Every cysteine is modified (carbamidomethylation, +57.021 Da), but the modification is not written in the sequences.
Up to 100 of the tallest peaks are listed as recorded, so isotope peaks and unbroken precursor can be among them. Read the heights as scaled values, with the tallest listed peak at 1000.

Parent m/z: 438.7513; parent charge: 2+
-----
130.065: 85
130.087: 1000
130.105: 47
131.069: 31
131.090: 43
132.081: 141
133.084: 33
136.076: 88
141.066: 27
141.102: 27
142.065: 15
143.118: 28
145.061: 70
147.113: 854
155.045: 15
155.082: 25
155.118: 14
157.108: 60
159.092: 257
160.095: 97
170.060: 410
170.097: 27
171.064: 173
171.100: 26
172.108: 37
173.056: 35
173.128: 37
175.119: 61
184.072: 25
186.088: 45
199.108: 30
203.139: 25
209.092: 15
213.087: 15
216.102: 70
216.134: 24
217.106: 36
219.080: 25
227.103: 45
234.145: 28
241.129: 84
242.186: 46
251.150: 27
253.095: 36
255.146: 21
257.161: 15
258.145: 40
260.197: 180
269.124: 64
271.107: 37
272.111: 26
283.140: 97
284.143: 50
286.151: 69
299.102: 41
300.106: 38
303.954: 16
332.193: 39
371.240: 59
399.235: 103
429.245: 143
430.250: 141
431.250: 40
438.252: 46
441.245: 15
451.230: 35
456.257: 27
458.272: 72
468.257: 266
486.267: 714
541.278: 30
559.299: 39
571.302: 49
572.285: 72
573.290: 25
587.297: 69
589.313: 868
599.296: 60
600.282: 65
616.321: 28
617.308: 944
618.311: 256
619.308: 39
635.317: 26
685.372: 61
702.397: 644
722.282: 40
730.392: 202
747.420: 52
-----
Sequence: REISMLK
Match confidence: firm
Monoisotopic mass: 875.4899 Da | Precursor error: -2.1 ppm | Matched intensity: 63% | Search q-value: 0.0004 | Protein: Thiol proteinase inhibitor (KNG1, A0A5F5PUE2) | Species: Equus caballus | Order taken from the database: R1-E2
What each peak is: 147.11 y1 | 260.20 y2 | 286.15 b2 | 399.24 b3 | 486.27 b4 | 617.31 b5 | 730.39 b6 | 130.09 y1-NH3 | 242.19 y2-H2O | 269.12 b2-NH3 | 468.26 b4-H2O | 599.30 b5-H2O | 600.28 b5-NH3 | 371.24 a3 | 458.27 a4 | 589.31 a5 | 702.40 a6 | 219.08 int SM | 131.09 y1-NH3 M+1 | 618.31 b5 M+1

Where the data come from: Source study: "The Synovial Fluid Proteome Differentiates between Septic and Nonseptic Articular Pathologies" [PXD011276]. Sample: Equus caballus. Recorded for this sample: material: synovial fluid; health: osteoarthritis; extract: ProteoMiner low-abundance protein enrichment, on-bead tryptic digest. Proteins were digested with trypsin. Note that the instrument was Q Exactive.